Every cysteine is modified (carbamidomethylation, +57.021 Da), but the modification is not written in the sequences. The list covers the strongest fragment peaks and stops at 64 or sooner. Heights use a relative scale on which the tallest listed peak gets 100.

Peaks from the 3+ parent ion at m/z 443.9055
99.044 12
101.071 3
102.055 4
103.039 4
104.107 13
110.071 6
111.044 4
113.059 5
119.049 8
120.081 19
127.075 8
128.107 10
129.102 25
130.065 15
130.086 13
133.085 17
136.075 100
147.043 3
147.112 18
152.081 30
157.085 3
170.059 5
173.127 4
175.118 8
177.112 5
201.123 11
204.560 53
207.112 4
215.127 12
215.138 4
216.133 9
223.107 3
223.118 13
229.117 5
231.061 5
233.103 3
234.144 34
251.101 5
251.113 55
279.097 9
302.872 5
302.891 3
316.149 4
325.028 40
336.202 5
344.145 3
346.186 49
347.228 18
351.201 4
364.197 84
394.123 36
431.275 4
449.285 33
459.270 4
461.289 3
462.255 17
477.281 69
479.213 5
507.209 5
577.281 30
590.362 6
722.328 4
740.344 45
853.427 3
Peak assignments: 147.11 = y1; 234.14 = y2; 347.23 = y3; 462.26 = y4; 577.28 = y5; 740.34 = y6; 853.43 = y7; 251.11 = b2; 364.20 = b3; 477.28 = b4; 590.36 = b5; 129.10 = y1-H2O; 130.09 = y1-NH3; 216.13 = y2-H2O; 722.33 = y6-H2O; 233.10 = b2-H2O; 346.19 = b3-H2O; 459.27 = b4-H2O; 152.08 = a1; 223.12 = a2; 336.20 = a3; 449.29 = a4; 173.13 = internal LS-CO; 201.12 = internal LS; 229.12 = internal DL; 231.06 = internal DD; 251.10 = internal YD-CO; 279.10 = internal YD; 316.15 = internal DLS; 344.15 = internal DDL; 394.12 = internal YDD; 507.21 = internal IYDD; 110.07 = imm. H; 136.08 = imm. Y
Interpretation: [Acetyl]-HALIIYDDLSK
Confidence: very likely, 85%
Other candidates: -
Chemical formula: C61H96N14O19; Precursor error: -2.2 ppm; Intensity explained: 73%

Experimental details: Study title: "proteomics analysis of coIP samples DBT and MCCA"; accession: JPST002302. The biological material was derived from Mus musculus. Sample conditions: genotype: wild type; treatment: anti-MCCA antibody pull-down. The digestion used trypsin. Acquired on Q Exactive with HCD.